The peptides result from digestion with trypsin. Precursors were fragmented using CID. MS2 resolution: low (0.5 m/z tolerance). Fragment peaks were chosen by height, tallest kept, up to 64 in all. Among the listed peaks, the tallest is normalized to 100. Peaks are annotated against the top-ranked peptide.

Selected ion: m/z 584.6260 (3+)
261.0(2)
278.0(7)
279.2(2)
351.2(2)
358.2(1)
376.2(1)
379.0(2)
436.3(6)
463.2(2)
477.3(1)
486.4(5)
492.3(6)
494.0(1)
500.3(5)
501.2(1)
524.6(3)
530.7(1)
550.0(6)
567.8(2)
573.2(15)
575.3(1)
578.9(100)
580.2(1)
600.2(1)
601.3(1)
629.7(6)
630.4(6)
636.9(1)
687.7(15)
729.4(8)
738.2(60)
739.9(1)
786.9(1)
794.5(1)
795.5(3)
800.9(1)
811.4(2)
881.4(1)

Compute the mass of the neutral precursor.
(m/z − 1.00728) × 3 = 1750.856 Da.

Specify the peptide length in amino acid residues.
Residue count: 13.

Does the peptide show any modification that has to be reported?
Yes, the peptide bears carbamidomethylation on C5 and a TMT 6/10/11-plex tag on K13.

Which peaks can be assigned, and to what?
261.0: b2-17, 278.0: b2, 436.3: y6^2, 500.3: y7^2, 550.0: y8^2, 578.9: p-18^3, 629.7: y9^2, 687.7: y10^2, 738.2: y11^2

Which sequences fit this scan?
YNTDC(cam)VQGLTHSK(tmt)
ID confidence: 99%
Next best: n/a

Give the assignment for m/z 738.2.
The ion at m/z 738.2 is y11^2, corresponding to the last 11 residues (TDCVQGLTHSK), charge 2+.

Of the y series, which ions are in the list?
y6, y7, y8, y9, y10 and y11.

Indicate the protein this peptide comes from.
Sodium/potassium-transporting ATPase subunit alpha-3 (ATP1A3, P13637, Homo sapiens), residues 45 to 57; number of other genes with the same peptide: 1.